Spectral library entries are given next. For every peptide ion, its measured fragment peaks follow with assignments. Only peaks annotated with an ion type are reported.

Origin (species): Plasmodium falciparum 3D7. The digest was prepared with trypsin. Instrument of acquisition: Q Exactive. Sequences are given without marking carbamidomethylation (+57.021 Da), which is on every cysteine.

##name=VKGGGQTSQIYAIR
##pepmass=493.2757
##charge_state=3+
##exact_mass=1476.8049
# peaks
112.0873/36 "imm R-NH3"
115.0505/40 "internal GG"
136.0759/524 "imm Y"
158.0926/75 "y1-NH3"
175.1192/457 "y1"
185.1286/59 "internal AI"
186.0876/64 "internal GQ"
207.1130/50 "internal YA-CO"
216.0981/121 "internal SQ"
228.1710/110 "b2"
235.1080/85 "internal YA"
249.1600/46 "internal IY-CO"
271.1767/139 "y2-NH3"
277.1547/44 "internal IY"
288.2033/145 "y2"
300.1306/88 "internal GGGQ"
342.2139/96 "b4"
359.2404/404 "y3"
505.2775/55 "y4-NH3"
510.2672/53 "b6-NH3"
522.3044/999 "y4"
527.2941/90 "b6"
610.3316/117 "b7-H2O"
628.3419/94 "b7"
635.3883/490 "y5"
697.3640/40 "b8-H2O"
715.3748/37 "b8"
746.4206/138 "y6-NH3"
763.4468/289 "y6"
833.4539/46 "y7-NH3"
843.4330/103 "b9"
850.4801/87 "y7"
Reliability: probable, 95%

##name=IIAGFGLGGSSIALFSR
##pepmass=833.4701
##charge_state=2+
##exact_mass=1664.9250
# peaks
120.0813/999 "imm F"
175.1194/328 "y1"
199.1811/525 "a2"
228.1349/191 "internal GLG"
242.1502/138 "internal IAG"
276.1349/111 "internal AGF"
333.1564/100 "internal AGFG"
355.2353/78 "b4"
409.2199/95 "y3"
593.3425/125 "y5"
880.4911/117 "y8"
937.5133/220 "y9"
994.5349/844 "y10"
1164.6415/554 "y12"
1311.7101/138 "y13"
1368.7302/254 "y14"
1439.7673/318 "y15"
Reliability: confident, 99%

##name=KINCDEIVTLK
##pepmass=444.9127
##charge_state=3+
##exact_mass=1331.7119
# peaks
101.1079/73 "a1"
102.0555/294 "imm E"
129.1027/999 "y1-H2O"
130.0867/351 "y1-NH3"
133.0434/133 "imm C(cam)"
147.1132/691 "y1"
214.1918/53 "a2"
242.1868/132 "b2"
260.1975/391 "y2"
296.1978/131 "internal IVT-H2O"
314.2082/70 "internal IVT"
338.2195/44 "b3-H2O"
356.2302/93 "b3"
361.2454/475 "y3"
390.1087/95 "internal NCD"
405.1087/60 "internal CDE"
442.3038/83 "y4-H2O"
460.3144/569 "y4"
516.2619/46 "b4"
519.1525/108 "internal NCDE"
573.3989/189 "y5"
614.2625/45 "b5-NH3"
631.2888/226 "b5"
732.3353/63 "a6"
760.3314/178 "b6"
Reliability: confident, 99%